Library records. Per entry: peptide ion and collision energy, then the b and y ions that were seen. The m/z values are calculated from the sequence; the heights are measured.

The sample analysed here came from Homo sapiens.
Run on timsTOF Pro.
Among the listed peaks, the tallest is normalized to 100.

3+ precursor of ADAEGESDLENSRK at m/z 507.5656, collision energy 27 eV
-----
258.108 24 [b3]
373.711 43 [y6(2+)]
390.246 32 [y3]
444.173 58 [b5]
474.741 57 [y8(2+)]
504.289 36 [y4]
539.262 8 [y9(2+)]
567.773 100 [y10(2+)]
632.294 59 [y11(2+)]
633.331 58 [y5]
667.813 45 [y12(2+)]
725.326 47 [y13(2+)]
746.416 60 [y6]
775.274 4 [b8]
861.442 39 [y7]
948.474 62 [y8]
1077.517 36 [y9]
1134.539 32 [y10]
-----

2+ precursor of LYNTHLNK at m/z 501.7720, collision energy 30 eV
-----
374.240 81 [y3]
612.346 100 [y5]
629.304 78 [b5]
726.389 55 [y6]
856.431 58 [b7]
889.453 86 [y7]
-----

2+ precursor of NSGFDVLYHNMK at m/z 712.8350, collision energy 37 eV
-----
392.196 77 [y3]
406.172 39 [b4]
521.199 47 [b5]
529.255 55 [y4]
620.267 67 [b6]
692.318 100 [y5]
805.403 45 [y6]
896.415 44 [b8]
904.471 72 [y7]
1019.498 27 [y8]
1033.474 34 [b9]
1166.566 25 [y9]
1223.588 12 [y10]
-----

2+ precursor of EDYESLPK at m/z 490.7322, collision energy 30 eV
-----
244.166 79 [y2]
357.250 100 [y3]
444.282 65 [y4]
573.324 85 [y5]
736.388 65 [y6]
851.415 92 [y7]
-----

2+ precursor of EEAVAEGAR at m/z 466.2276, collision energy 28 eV
-----
303.178 81 [y3]
330.130 89 [b3]
432.220 100 [y4]
503.257 39 [y5]
602.326 67 [y6]
673.363 95 [y7]
-----

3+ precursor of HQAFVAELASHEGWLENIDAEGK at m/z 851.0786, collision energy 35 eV
-----
266.125 100 [b2]
484.230 43 [b4]
519.241 75 [y5]
660.820 100 [b12(2+)]
689.331 84 [b13(2+)]
746.368 49 [y7]
782.371 61 [b14(2+)]
783.378 52 [b7]
875.411 42 [y8]
884.929 20 [y16(2+)]
896.462 66 [b8]
984.969 69 [y18(2+)]
988.495 43 [y9]
1016.997 74 [b18(2+)]
1074.511 92 [b19(2+)]
1110.029 71 [b20(2+)]
1143.556 57 [y21(2+)]
1207.585 89 [y22(2+)]
1231.595 80 [y11]
-----